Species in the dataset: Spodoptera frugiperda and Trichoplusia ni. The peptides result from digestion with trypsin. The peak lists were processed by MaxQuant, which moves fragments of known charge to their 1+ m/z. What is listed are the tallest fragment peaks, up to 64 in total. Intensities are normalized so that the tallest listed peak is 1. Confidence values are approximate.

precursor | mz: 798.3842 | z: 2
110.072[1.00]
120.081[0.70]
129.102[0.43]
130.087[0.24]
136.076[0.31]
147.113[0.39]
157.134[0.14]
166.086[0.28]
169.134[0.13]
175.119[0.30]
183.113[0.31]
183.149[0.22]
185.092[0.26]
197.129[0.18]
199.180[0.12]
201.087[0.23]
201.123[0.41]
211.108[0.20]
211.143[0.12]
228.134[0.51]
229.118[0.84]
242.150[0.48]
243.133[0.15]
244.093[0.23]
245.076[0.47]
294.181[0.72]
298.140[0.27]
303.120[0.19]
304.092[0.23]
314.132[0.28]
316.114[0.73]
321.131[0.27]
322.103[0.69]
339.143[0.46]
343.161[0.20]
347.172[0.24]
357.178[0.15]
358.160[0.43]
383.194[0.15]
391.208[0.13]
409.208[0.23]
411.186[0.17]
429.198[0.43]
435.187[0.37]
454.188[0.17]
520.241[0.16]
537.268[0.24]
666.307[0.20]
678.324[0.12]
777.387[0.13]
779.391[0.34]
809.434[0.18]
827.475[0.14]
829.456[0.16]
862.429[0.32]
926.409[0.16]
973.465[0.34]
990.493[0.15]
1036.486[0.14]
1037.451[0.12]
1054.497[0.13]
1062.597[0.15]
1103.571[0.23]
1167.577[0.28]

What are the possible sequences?
IDEALQM(+15.99)LEQDFK
Match probability: 99%

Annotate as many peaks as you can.
120.081 is immonium F; 129.102 is y1-H2O; 130.087 is y1-NH3; 147.113 is y1; 201.123 is a2; 211.108 is b2-H2O; 229.118 is b2; 294.181 is y2; 316.114 is internal-DEA; 358.160 is b3; 409.208 is y3; 411.186 is b4-H2O; 429.198 is b4; 520.241 is y4-NH3; 537.268 is y4; 666.307 is y5; 779.391 is y6; 862.429 is y7-CH4SO; 990.493 is y8-CH4SO; 1036.486 is y8-H2O; 1037.451 is y8-NH3; 1054.497 is y8; 1103.571 is y9-CH4SO; 1167.577 is y9

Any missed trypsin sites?
Zero.